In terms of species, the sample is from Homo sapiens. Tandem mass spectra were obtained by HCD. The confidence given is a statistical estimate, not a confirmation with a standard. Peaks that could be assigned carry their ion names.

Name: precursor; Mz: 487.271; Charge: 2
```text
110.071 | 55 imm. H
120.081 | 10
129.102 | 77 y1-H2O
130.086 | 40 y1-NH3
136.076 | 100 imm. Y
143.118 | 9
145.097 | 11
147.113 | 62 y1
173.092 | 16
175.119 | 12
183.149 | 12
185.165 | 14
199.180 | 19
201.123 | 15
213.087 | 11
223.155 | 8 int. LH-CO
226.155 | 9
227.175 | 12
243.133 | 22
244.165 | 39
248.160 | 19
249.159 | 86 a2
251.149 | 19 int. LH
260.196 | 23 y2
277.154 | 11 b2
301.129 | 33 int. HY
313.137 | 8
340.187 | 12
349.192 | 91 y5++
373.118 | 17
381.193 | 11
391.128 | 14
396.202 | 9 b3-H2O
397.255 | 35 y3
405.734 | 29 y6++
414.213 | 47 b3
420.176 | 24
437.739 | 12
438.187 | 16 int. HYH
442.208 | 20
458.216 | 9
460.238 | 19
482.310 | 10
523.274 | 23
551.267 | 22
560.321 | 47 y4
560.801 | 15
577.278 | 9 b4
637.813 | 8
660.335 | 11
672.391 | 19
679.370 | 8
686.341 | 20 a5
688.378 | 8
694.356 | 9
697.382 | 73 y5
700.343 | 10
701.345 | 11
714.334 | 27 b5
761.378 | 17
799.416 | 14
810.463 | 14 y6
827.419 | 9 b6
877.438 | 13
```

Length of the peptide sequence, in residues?
The peptide is 7 residues long.

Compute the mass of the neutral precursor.
From (m/z − 1.00728) × 2 we get 972.527 Da.

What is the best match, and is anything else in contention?
1) YLHYHIK: 90%

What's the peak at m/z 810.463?
Assignment for m/z 810.463: y6, i.e. the last 6 residues (LHYHIK), charge 1+.

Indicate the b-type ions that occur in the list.
b2, b3, b4, b5 and b6.

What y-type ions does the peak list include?
y1, y2, y3, y4, y5 and y6.

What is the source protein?
Actin-related protein 2/3 complex subunit 2 (ARPC2, O15144), residues 250 to 256.